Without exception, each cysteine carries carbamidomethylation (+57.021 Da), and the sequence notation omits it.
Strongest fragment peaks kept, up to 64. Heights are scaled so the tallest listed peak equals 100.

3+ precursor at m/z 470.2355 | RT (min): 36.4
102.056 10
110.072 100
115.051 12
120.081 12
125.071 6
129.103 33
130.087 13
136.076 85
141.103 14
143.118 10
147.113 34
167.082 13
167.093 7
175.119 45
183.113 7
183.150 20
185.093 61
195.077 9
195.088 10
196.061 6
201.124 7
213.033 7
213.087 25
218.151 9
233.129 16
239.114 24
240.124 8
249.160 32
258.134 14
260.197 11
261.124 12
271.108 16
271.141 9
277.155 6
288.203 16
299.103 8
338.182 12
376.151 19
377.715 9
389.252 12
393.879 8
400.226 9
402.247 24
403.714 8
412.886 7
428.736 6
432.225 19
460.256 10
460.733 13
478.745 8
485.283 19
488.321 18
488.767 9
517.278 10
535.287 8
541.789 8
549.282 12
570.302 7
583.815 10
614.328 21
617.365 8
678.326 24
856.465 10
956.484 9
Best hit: DPYLK(gg)EM(ox)NIR
Conf.: 0.99
Mods: a diglycine remnant of ubiquitin on K5 and oxidation on M7
Error: +2.1 ppm
Cleavages seen: 8 of 9
Organism: Homo sapiens
Observed mass: 1407.685 Da
Order not shown by the fragments: D1-P2
Fragment ions: immonium E (102.056), immonium Y (136.076), y1 (175.119), a2 (185.093), b2-H2O (195.077), b2 (213.087), y2 (288.203), b3 (376.151), y3 (402.247), y6-CH4SO^2+ (428.736), y6^2+ (460.733), y4-CH4SO (485.283), y7^2+ (517.278), y4 (549.282), y5-CH4SO (614.328), y5 (678.326), y6-CH4SO (856.465)

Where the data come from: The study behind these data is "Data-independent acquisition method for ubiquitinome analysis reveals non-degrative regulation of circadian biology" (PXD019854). Derived from Homo sapiens. Sample conditions: strain: U2OS; material: cells; treatment: MG132 (proteasome inhibitor); dose: 10 µM; time: 4 h; medium: DMEM with 10% fetal bovine serum; extract: diGly (K-ε-GG) antibody enrichment; fraction: pool P2. Proteins were proteolysed with trypsin. Mass spectrometer: Q Exactive. Fragmentation method: HCD.